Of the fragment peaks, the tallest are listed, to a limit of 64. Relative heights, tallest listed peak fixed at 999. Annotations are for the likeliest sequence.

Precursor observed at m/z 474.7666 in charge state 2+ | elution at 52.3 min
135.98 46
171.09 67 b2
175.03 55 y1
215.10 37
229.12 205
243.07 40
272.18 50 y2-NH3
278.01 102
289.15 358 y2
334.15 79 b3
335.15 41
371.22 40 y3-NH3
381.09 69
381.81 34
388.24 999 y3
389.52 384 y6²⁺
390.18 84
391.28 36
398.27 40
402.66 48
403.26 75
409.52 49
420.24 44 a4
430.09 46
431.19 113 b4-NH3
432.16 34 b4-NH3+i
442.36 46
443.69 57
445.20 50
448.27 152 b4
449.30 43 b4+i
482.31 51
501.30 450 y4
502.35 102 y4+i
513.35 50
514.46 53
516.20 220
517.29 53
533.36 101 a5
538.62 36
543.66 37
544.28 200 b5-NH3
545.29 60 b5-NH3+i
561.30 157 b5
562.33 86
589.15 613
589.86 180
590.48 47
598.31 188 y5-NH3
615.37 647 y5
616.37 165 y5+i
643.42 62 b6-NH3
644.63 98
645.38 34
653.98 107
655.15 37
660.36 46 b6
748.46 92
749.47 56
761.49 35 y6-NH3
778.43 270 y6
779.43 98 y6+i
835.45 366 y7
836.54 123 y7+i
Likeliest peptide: LGYNLVNR (secure)
Modified residues: none | Formula: C42H69N13O12 | Precursor neutral mass: 947.519 Da

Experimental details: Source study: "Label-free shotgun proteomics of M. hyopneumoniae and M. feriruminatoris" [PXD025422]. Species in the dataset: Mesomycoplasma hyopneumoniae 232 and Mycoplasma feriruminatoris. Conditions of this sample: strain: 232; material: cells; medium: Hayflick medium without glucose with 0.5% sodium pyruvate; time: 48 h growth. Proteins were digested with trypsin. Fragmentation by CID; spectra measured on LTQ Orbitrap Velos. Fragment tolerance: 0.5 m/z.